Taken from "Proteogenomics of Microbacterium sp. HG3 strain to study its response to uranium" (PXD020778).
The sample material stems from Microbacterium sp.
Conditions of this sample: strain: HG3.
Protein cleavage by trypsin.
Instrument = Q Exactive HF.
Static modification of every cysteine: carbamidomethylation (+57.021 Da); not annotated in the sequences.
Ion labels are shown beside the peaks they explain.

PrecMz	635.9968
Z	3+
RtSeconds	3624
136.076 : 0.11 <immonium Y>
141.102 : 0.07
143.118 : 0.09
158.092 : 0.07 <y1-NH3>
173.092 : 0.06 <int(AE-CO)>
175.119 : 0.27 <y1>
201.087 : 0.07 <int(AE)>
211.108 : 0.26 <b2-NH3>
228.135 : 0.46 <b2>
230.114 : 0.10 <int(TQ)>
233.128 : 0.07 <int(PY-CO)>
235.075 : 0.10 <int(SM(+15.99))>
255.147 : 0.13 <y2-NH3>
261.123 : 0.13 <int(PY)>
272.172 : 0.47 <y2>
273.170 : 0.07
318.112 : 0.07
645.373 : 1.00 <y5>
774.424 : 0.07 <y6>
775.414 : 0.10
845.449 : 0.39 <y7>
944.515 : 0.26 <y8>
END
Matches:
  VQSAISM(+15.99)TQVAEPYIPR: 0.90
Mods: oxidation on M7; Formula: C83H136N22O27S; Calculated monoisotopic mass: 1904.9666 Da; Mass error: +1.0 ppm; Explained intensity: 91%; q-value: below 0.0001; Measured neutral mass: 1904.969 Da; Residues whose order the peaks leave open: V1-Q2, S3-Q9, P13-I15